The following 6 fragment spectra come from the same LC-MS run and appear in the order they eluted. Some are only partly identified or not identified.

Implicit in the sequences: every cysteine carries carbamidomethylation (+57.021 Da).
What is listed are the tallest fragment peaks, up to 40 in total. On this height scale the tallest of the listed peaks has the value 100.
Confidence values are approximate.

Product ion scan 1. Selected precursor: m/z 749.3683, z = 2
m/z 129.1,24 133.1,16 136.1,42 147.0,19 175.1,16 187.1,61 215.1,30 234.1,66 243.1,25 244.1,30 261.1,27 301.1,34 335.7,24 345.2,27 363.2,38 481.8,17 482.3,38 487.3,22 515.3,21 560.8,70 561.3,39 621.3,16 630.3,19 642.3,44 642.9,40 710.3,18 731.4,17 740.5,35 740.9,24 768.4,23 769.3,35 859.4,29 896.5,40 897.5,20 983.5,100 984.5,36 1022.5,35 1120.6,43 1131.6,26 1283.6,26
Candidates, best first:
1) TLYHSDAAYLESK, 99%
Fragment matches: 983.5 is y9, 560.8 is y10++, 234.1 is y2, 187.1 is a2, 642.3 is y11++, 1120.6 is y10, 136.1 is imm(Y), 896.5 is y8, 363.2 is y3, 984.5 is y9 isotope, 740.5 is parent-H2O++, 1022.5 is b9, 215.1 is b2, 859.4 is b8, 345.2 is y3-H2O, 1283.6 is y11, 129.1 is y1-H2O, 487.3 is a4, 515.3 is b4, 897.5 is y8 isotope, 147.0 is y1, 710.3 is y6, 621.3 is y5-H2O

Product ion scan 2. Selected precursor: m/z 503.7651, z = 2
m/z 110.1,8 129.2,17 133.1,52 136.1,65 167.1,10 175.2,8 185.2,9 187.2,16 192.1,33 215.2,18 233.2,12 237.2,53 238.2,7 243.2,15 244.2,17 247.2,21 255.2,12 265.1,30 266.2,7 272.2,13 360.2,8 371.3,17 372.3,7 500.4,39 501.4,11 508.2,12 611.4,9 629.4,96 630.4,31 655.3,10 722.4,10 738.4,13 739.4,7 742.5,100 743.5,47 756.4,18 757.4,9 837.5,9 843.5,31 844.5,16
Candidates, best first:
1) YTIEEVPR, 99%
Fragment matches: 742.5 is y6, 629.4 is y5, 237.2 is a2, 743.5 is y6 isotope, 500.4 is y4, 630.4 is y5 isotope, 843.5 is y7, 265.1 is b2, 247.2 is b2-H2O, 371.3 is y3, 844.5 is y7 isotope, 272.2 is y2, 255.2 is y2-NH3, 501.4 is y4 isotope, 611.4 is y5-H2O, 175.2 is y1, 360.2 is b3-H2O

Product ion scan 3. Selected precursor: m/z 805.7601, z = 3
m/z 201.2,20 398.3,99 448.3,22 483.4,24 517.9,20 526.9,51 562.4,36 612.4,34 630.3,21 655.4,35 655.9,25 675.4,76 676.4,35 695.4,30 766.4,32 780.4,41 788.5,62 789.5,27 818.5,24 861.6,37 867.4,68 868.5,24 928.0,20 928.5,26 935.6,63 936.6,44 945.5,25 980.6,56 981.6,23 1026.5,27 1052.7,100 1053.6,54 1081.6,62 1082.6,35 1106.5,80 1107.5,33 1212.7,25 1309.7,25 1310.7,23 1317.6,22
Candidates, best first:
1) LTDKCDLVFTAVPHGTATEIVK, 60%
Fragment matches: 1052.7 is y10, 1053.6 is y10 isotope, 526.9 is y10++, 928.5 is b8-NH3, 945.5 is b8, 818.5 is y8

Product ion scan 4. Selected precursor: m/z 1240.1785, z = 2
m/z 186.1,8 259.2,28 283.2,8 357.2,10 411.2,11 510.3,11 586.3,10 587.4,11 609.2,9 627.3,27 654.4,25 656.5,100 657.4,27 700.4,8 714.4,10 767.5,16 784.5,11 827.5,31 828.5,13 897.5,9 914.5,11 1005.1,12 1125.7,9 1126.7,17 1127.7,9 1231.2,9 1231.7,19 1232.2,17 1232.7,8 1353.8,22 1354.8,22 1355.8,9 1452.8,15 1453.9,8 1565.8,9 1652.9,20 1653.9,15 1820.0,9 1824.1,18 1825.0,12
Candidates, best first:
1) ILEDDKISLVDLNNLQPGQQVK, 99%
Fragment matches: 656.5 is y6, 827.5 is b7, 657.4 is y6 isotope, 1354.8 is b12, 1353.8 is y12, 1652.9 is y15, 1824.1 is b16, 1126.7 is b10, 767.5 is y7-NH3, 1452.8 is y13, 1653.9 is y15 isotope, 828.5 is b7 isotope, 1825.0 is b16 isotope, 1005.1 is y18++, 914.5 is b8, 784.5 is y7, 586.3 is b5, 714.4 is b6, 357.2 is y3-NH3, 1125.7 is y10, 897.5 is y8 or b8-NH3, 1355.8 is b12 isotope, 1127.7 is b10 isotope, 1231.2 is parent-H2O++, 1565.8 is y14 or b14-NH3, 1453.9 is y13 isotope

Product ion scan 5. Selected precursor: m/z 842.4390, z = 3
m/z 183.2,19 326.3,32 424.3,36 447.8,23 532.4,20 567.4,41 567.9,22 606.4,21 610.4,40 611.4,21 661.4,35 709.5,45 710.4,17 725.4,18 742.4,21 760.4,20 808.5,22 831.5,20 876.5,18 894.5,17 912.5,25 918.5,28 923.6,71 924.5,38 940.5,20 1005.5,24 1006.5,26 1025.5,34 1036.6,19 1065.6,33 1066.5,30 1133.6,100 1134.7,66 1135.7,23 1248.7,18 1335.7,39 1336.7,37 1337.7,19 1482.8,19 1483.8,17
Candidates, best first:
1) QALLCGVTSLFSDPIDVVSVGGYK, 90%
Fragment matches: 1133.6 is y11, 923.6 is y9, 1134.7 is y11 isotope, 709.5 is y7, 567.4 is y11++, 610.4 is y6, 1335.7 is y13, 924.5 is y9 isotope, 1336.7 is y13 isotope, 424.3 is y4, 1025.5 is b10-H2O, 912.5 is b9-H2O, 808.5 is y8, 611.4 is y6 isotope, 742.4 is b7, 183.2 is b2-NH3, 1482.8 is y14, 1036.6 is y10, 1248.7 is y12, 725.4 is b7-NH3, 710.4 is y7 isotope, 1483.8 is y14 isotope

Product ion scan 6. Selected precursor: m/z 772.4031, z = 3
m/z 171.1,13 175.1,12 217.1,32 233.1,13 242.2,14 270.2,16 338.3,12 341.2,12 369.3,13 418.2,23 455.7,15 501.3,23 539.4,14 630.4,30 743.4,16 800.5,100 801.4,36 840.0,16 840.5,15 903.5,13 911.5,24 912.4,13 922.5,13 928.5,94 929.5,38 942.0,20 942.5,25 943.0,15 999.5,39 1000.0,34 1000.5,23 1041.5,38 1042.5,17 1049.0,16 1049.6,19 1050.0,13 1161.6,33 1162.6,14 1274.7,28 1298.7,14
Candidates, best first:
1) VGLVGIGNCFSGLIQGIEYYR, 99%
Fragment matches: 800.5 is y6, 928.5 is y7, 999.5 is b10-H2O, 929.5 is y7 isotope, 1041.5 is y8, 801.4 is y6 isotope, 1161.6 is b12, 630.4 is y4, 1274.7 is b13, 911.5 is y7-NH3, 501.3 is y3, 1042.5 is y8 isotope, 270.2 is b3, 743.4 is y5, 539.4 is b6, 242.2 is a3, 1162.6 is b12 isotope, 1298.7 is y11, 369.3 is b4, 912.4 is y7-NH3 isotope, 341.2 is a4, 175.1 is y1, 338.3 is y2

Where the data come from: Organism(s): Nitrosopumilus maritimus SCM1. Sample conditions: strain: SCM1; material: whole cells; medium: trace metal clean medium with 1 mM ammonia. The proteins underwent trypsin digestion. Note that the instrument was Orbitrap Fusion. MS2 resolution: low (0.5 m/z tolerance).